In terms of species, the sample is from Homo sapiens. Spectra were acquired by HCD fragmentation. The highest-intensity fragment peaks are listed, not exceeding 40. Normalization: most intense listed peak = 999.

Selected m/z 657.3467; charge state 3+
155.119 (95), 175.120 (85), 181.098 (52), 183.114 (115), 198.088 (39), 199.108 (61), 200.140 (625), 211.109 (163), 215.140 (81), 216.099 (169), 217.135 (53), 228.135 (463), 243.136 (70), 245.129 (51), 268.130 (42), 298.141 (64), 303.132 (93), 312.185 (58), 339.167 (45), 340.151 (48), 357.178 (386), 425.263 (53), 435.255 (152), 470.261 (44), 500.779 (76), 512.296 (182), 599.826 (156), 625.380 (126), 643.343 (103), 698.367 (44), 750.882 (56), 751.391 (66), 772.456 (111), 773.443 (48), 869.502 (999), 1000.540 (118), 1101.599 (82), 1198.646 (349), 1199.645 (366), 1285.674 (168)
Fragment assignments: y(1) +R at 175.120; y(3) +LH at 425.263; y(4) +S at 512.296; y(5) +L at 625.380; y(6) +F at 772.456; y(7) +P at 869.502; y(7)^2 at 435.255; y(8) +M at 1000.540; y(8)^2 at 500.779; y(9) +T at 1101.599; y(10) +P at 1198.646; y(10)^2 at 599.826; y(11) +S at 1285.674; y(11)^2 at 643.343; y(13)^2 +SQ at 750.882; b(2) +NL at 228.135; b(3) +E at 357.178; b(4) +I at 470.261; y(12)-H2O^2 at 698.367; b(2)-NH3 at 211.109; b(3)-H2O at 339.167; b(3)-NH3 at 340.151; a(2) at 200.140; internal-PT-H2O at 181.098; internal-SQ-H2O at 198.088; internal-PT at 199.108; internal-LE-CO at 215.140; internal-SQ at 216.099; internal-PF-CO at 217.135; internal-LE at 243.136; internal-PF at 245.129; internal-SQS at 303.132; y(10) isotope at 1199.645
Proposed sequence: NLEISQSPTMPFLSLHR
Confidence: 0.99
Runners-up: none found
Modifications: none; Calculated mass: 1969.0091 Da; Bond coverage: 13 of 16; From protein: TIR domain-containing adapter molecule 1 (TICAM1, Q8IUC6); Protein positions: 206-222; Species: Homo sapiens; Precursor neutral mass: 1969.018 Da; Order taken from the database: N1-L2, S5-Q6, L15-H16